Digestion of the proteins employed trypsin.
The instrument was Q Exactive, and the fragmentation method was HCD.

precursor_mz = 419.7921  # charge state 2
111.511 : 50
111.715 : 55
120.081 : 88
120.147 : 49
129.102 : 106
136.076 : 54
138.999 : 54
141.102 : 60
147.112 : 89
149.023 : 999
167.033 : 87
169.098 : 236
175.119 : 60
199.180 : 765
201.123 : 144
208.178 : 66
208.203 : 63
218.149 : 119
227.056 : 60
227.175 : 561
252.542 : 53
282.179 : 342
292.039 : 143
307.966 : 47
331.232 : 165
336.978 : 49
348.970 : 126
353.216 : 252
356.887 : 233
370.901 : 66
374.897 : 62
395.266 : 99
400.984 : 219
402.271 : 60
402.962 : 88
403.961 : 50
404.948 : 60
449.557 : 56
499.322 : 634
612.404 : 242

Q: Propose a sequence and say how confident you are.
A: LLIPALAK
Reliability: very strong, 99%

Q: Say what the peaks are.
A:
| m/z | ion |
|---|---|
| 147.112 | y1 |
| 218.149 | y2 |
| 331.232 | y3 |
| 402.271 | y4 |
| 499.322 | y5 |
| 612.404 | y6 |
| 227.175 | b2 |
| 129.102 | y1-H2O |
| 201.123 | y2-NH3 |
| 199.180 | a2 |
| 141.102 | int(PA-CO) |
| 169.098 | int(PA) |
| 282.179 | int(IPA) |
| 353.216 | int(PALA) |
| 395.266 | int(LIPA) |

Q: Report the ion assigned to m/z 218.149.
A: The annotation at m/z 218.149 is y2, which stands for the last 2 residues (AK), charge 1+.

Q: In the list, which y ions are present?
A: y1, y2, y3, y4, y5 and y6.

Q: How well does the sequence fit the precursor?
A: Calc. m/z 419.7917, error +1.0 ppm.

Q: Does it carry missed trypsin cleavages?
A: No, none.